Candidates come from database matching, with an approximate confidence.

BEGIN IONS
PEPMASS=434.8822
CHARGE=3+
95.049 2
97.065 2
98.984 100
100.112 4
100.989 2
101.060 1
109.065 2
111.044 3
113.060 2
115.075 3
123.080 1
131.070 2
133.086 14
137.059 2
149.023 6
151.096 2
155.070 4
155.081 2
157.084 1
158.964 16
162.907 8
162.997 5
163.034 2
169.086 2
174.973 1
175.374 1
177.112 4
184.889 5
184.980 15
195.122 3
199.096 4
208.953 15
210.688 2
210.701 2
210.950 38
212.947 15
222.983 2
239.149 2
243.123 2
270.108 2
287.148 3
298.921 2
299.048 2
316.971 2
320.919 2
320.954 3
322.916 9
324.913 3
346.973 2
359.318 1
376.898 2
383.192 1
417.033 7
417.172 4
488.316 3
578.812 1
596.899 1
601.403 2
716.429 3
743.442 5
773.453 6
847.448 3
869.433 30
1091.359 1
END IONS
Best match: no reliable match
Precursor neutral mass: 1301.625 Da

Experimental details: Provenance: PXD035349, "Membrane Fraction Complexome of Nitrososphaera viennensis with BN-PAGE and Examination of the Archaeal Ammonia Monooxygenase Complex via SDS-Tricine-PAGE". Sample: Nitrososphaera viennensis EN76. Sample details: strain: EN76; material: membrane fraction; medium: freshwater medium with ammonium chloride and pyruvate; setting: continuous bioreactor culture; extract: n-dodecyl-beta-D-maltoside solubilised membrane proteins, gel bands. Proteins were proteolysed with trypsin. What were the spectra measured on? Q Exactive HF. The software merged each recognised isotope cluster into one peak at charge 1.